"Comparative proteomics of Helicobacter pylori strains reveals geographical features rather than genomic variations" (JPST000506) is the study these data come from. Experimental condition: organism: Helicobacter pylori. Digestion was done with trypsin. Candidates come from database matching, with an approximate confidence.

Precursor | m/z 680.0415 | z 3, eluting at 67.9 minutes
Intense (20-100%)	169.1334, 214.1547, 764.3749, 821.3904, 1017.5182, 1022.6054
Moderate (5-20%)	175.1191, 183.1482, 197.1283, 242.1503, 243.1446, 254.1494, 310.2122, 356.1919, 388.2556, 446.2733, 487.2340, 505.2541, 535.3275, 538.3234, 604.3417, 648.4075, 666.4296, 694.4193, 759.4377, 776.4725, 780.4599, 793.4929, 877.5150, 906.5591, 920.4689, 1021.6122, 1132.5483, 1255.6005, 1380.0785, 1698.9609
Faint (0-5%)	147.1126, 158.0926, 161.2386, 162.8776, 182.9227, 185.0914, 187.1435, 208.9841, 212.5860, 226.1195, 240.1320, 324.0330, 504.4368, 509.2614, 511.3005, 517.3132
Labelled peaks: 175.1191 [y1 +R], 446.2733 [y4 +SAL], 517.3132 [y5 +A], 604.3417 [y6 +S], 764.3749 [y7 +C[+57.0215]], 821.3904 [y8 +G], 920.4689 [y9 +V], 1017.5182 [y10 +P], 509.2614 [y10^2], 1132.5483 [y11 +D], 242.1503 [b2 +[+57.0215]-AL], 356.1919 [b3 +N], 694.4193 [b6 +KPI], 793.4929 [b7 +V], 906.5591 [b8 +L], 1021.6122 [b9 +D], 511.3005 [b9^2], 158.0926 [y1-NH3], 776.4725 [b7-NH3], 214.1547 [a2], 666.4296 [a6], 169.1334 [PV-CO internal], 197.1283 [PV internal], 243.1446 [NK internal], 254.1494 [PVG internal], 310.2122 [PIV internal], 538.3234 [PIVLD internal]
Interpretation: [+57.0215]-ALNKPIVLDPVGC[+57.0215]SASALR (likely)